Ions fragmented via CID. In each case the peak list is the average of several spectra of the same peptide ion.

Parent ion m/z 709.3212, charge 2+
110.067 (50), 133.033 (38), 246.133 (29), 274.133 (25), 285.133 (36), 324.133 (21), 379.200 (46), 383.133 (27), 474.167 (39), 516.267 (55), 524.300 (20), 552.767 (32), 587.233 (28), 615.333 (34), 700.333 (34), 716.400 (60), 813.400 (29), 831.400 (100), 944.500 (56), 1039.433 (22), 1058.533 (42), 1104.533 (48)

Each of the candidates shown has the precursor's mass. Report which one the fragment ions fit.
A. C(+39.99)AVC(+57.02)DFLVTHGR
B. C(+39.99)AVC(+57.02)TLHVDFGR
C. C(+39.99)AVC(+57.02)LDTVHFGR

Answer: C (C(+39.99)AVC(+57.02)LDTVHFGR). Matching b and y ions: 3 for A, 5 for B and 10 for C.

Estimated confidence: 0.99
Fragment assignments: 379.200 -> y3, 516.267 -> y4, 615.333 -> y5, 716.400 -> y6, 831.400 -> y7, 944.500 -> y8, 1104.533 -> y9, 552.767 -> y9^2+, 587.233 -> b5, 1039.433 -> b9, 813.400 -> y7-H2O, 700.333 -> precursor-H2O^2+, 285.133 -> int(HF)